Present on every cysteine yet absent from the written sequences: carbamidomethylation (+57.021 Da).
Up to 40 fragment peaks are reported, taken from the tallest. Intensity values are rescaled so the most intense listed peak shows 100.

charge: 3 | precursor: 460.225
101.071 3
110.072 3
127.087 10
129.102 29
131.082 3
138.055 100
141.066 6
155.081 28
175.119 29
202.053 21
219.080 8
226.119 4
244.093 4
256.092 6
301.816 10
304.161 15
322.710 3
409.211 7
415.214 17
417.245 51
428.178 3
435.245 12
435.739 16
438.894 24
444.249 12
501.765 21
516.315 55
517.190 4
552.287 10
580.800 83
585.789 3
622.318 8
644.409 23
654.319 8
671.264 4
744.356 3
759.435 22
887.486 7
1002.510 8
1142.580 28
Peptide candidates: {"AM[Oxidation]GTDQDKVIER": "99%"}
Modifications: oxidation on M2; Chemical formula: C55H95N17O22S; Calculated monoisotopic mass: 1377.6558 Da; Intensity explained: 68%; Bond coverage: 11 of 11; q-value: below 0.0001; From protein: ABC transporter domain-containing protein (SMACR_09589, A0A8S8ZD37); Location: 363-374; Taxon: Sordaria macrospora; Neutral mass: 1377.653 Da; Residues the ladder does not order: none
Peak annotations: {"y10^2": 580.800, "y4": 516.315, "y3": 417.245, "y1": 175.119, "y10-18": 1142.580, "b2-64": 155.081, "parent-64^3": 438.894, "y5": 644.409, "y6": 759.435, "y8^2": 501.765, "y7-17^2": 435.739, "y2": 304.161, "y7-18^2": 435.245, "y7^2": 444.249, "y9^2": 552.287, "b2": 219.080, "y11-64^2": 622.318, "y8": 1002.510, "y11^2": 654.319, "y7": 887.486, "b7-64": 671.264, "internal DQ": 244.093, "y5^2": 322.710, "imm. Q": 101.071, "b5-64": 428.178}

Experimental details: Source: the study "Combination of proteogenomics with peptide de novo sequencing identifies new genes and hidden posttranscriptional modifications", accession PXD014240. The sample was taken from Sordaria macrospora. Sample conditions: strain: R19027 (wild type); genotype: wild type; genome: PRJNA391581; material: mycelium; time: 7 days; medium: BMM liquid medium; method: trypsin digestion, pH 8. Protease used: trypsin.